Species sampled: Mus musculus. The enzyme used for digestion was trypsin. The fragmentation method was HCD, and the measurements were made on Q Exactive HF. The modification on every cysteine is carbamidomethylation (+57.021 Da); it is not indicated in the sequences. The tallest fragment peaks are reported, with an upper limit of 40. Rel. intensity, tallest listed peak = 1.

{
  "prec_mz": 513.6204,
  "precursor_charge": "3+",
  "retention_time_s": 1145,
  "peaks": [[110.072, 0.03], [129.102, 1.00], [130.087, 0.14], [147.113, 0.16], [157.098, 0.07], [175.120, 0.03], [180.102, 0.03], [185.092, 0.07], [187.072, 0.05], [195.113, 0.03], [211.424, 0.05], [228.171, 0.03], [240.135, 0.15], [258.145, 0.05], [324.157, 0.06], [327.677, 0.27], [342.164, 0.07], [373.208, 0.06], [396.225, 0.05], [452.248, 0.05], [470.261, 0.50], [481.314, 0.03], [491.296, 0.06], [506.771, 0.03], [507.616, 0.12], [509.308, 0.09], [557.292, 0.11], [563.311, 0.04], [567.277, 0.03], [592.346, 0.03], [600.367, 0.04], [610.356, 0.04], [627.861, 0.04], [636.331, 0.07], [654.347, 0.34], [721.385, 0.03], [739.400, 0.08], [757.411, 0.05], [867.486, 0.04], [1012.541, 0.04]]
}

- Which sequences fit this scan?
  EGVKITEKPSPPEK
Reliability: 0.99
Not ruled out: -

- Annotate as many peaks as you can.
  147.113: y1; 373.208: y3; 470.261: y4; 557.292: y5; 654.347: y6; 327.677: y6^2; 1012.541: y9; 506.771: y9^2; 563.311: y10^2; 187.072: b2; 757.411: b7; 129.102: y1-H2O; 130.087: y1-NH3; 452.248: y4-H2O; 636.331: y6-H2O; 396.225: b4-H2O; 509.308: b5-H2O; 610.356: b6-H2O; 739.400: b7-H2O; 258.145: a3; 507.616: prec-H2O^3; 157.098: int. GV; 185.092: int. PS; 195.113: int. PP; 228.171: int. VK; 324.157: int. PPE

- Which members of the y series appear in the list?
  y1, y3, y4, y5, y6, y9 and y10.

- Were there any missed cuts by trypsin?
  1, located after K4.

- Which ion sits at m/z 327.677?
  Ion y6^2 is the peak at m/z 327.677: the last 6 residues (PSPPEK), charge 2+.

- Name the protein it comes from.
  Titin (Ttn, A2ASS6), residues 28156 to 28169.